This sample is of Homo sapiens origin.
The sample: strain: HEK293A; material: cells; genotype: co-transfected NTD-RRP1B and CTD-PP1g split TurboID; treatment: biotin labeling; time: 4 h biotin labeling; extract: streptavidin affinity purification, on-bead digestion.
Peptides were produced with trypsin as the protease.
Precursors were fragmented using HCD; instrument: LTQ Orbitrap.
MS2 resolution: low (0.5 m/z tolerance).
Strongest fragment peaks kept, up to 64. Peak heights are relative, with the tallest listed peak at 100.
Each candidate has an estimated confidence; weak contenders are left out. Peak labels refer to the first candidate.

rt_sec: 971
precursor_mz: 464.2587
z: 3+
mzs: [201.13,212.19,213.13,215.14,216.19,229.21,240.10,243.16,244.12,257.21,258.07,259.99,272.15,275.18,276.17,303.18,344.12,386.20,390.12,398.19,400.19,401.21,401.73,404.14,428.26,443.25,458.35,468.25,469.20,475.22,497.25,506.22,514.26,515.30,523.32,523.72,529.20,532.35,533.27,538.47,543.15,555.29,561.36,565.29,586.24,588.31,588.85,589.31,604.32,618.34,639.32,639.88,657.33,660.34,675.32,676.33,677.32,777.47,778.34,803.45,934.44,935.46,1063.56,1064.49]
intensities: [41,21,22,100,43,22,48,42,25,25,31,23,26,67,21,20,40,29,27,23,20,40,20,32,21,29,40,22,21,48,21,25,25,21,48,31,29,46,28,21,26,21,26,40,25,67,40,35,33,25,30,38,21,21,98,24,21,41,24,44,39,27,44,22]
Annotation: [(275.18, "y2"), (404.14, "y3"), (475.22, "y4"), (604.32, "y5"), (675.32, "y6"), (803.45, "y7"), (934.44, "y8"), (468.25, "y8^2+"), (1063.56, "y9"), (532.35, "y9^2+"), (588.85, "y10^2+"), (639.32, "y11^2+"), (215.14, "b2"), (588.31, "b5"), (257.21, "y2-H2O"), (386.20, "y3-H2O"), (657.33, "y6-H2O"), (458.35, "precursor-H2O^3+"), (676.33, "y6 M+1"), (935.46, "y8 M+1"), (1064.49, "y9 M+1")]
First choice: ITIEMKAEAEKK
How sure: 99%
Calculated monoisotopic mass: 1389.7538 Da; Mass error: +0.4 ppm; Explained intensity: 42%; Cleavages seen: 10 of 11; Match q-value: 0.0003; Protein: DNA topoisomerase 2-alpha (TOP2A, P11388); Residues: 1223-1234; Measured neutral mass: 1389.754 Da; Stretches of unproven order: none